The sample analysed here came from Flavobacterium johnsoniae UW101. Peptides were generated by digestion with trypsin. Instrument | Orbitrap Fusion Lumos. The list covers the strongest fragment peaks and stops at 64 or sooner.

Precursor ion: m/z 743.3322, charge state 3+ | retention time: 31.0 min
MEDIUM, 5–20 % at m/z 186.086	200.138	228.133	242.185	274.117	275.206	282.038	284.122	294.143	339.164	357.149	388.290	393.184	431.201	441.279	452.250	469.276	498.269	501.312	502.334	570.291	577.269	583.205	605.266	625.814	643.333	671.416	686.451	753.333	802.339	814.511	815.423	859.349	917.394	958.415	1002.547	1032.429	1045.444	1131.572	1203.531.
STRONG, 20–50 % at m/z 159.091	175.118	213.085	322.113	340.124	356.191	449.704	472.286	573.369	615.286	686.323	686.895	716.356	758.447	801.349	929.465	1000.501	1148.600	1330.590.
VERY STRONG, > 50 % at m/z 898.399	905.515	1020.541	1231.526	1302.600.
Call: WSVSGDREDAAGVPDAPSHFQ (confident)
Calculated monoisotopic mass: 2226.9930 Da | Precursor mass error: -8.2 ppm | Intensity explained: 35% | Backbone bonds with an ion: 9 of 20 | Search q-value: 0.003 | Organism: Flavobacterium johnsoniae | Cleavage: one end was not made by the enzyme
Annotation:
mz,ion
159.09,imm(W)
228.13,int(AGV)
274.12,b2
284.12,int(PDA)
294.14,y2
393.18,int(APSH)
431.20,y3
449.70,y8^2
605.27,int(PDAPSH)
615.29,y5
686.32,y6
801.35,y7
898.40,y8
1032.43,b9
1203.53,a12
1231.53,b12
1302.60,a13
1330.59,b13